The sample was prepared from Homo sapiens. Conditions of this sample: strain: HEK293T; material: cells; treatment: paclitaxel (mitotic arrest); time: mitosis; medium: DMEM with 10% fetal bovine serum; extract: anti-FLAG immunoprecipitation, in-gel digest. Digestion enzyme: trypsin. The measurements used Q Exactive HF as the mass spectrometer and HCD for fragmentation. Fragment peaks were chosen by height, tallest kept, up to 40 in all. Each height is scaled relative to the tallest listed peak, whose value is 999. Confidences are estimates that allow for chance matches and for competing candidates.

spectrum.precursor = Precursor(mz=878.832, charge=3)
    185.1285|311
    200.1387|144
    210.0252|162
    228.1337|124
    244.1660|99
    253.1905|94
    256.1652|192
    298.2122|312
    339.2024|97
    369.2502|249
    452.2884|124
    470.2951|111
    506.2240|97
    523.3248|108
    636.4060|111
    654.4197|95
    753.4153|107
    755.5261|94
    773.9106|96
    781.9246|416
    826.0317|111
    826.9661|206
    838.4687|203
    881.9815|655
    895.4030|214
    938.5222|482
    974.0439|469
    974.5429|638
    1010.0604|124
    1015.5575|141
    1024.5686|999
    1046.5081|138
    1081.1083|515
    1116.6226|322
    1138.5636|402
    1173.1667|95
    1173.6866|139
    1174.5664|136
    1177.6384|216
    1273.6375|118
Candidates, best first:
1. IALALTAISLGTARPPPSM[+57.0215]SAAGLAAR (35%)
Interpreted peaks: 185.1285 -> b_2; 298.2122 -> b_3; 369.2502 -> b_4; 654.4197 -> b_7; 881.9815 -> y_18-H2O 2+; 636.4060 -> b_7-H2O